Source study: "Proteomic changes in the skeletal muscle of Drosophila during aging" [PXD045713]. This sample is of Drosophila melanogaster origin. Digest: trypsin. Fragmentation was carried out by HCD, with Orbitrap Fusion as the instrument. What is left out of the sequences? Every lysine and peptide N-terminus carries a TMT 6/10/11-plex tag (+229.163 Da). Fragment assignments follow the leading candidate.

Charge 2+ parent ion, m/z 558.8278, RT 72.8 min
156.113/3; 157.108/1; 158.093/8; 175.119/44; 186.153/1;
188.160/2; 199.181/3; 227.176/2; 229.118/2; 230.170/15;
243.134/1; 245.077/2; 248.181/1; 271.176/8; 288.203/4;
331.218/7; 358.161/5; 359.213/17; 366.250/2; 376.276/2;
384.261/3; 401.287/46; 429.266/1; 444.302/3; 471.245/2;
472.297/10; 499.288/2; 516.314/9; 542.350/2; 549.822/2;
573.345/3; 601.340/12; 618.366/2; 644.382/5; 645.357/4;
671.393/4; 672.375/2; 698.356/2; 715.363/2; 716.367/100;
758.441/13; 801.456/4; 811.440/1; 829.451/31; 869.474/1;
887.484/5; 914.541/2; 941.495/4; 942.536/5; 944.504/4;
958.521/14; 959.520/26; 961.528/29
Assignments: 175.119 -> y1 +R, 288.203 -> y2 +L, 401.287 -> y3 +L, 516.314 -> y4 +D, 645.357 -> y5 +E, 758.441 -> y6 +I, 359.213 -> b1 +E, 472.297 -> b2 +I, 601.340 -> b3 +E, 716.367 -> b4 +D, 829.451 -> b5 +L, 942.536 -> b6 +L, 157.108 -> y1-18, 158.093 -> y1-17, 271.176 -> y2-17, 384.261 -> y3-17, 499.288 -> y4-17, 698.356 -> b4-18, 811.440 -> b5-18, 331.218 -> a1, 444.302 -> a2, 573.345 -> a3, 801.456 -> a5, 914.541 -> a6, 549.822 -> precursor-18(2+), 199.181 -> internal-LL-28, 227.176 -> internal-LL, 229.118 -> internal-DL, 243.134 -> internal-IE, 245.077 -> internal-ED, 358.161 -> internal-IED, 471.245 -> internal-IEDL, 230.170 -> cleaved tag
Proposed peptide: EIEDLLR
Conf.: moderate, 75%
Alternatives: ELEDILR (very weak, 20%)
These differ only by I and L, which have the same mass.
Observed mass: 1115.641 Da